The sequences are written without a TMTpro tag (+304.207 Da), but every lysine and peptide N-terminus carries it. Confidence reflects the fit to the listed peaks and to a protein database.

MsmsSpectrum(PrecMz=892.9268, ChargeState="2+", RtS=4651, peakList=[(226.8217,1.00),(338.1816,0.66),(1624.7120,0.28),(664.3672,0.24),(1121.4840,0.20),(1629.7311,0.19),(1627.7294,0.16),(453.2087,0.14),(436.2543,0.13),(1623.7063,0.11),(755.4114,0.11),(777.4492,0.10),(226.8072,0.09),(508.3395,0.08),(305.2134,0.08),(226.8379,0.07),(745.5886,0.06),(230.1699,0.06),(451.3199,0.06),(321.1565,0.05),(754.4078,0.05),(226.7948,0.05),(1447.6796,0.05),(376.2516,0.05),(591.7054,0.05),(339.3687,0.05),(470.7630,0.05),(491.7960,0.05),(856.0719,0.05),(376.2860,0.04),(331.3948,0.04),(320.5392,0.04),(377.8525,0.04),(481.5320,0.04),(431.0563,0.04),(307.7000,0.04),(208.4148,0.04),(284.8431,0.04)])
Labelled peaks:
338.1816  y2
664.3672  b3
1121.4840  y8
453.2087  y3
436.2543  b1
777.4492  b4
305.2134  cleaved tag
321.1565  y2-NH3
1447.6796  b9
Putative peptide: MLDIYNYDDYR
Assignment confidence: firm
Competing matches: none in contention
Modified residues: only the fixed ones | Chemical formula: C74[13C]7H118N16[15N]2O25S | Precursor mass error: -1.2 ppm | Bonds covered: 5 of 10 | Organism: Bdellovibrio bacteriovorus

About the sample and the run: Sample origin: Bdellovibrio bacteriovorus HD100. The sample: strain: HD100 and K-12 MG1655; material: cell pellet; genotype: wild type; medium: Ca/HEPES buffer. Proteins were cut into peptides with trypsin. What were the spectra measured on? Orbitrap Fusion Lumos.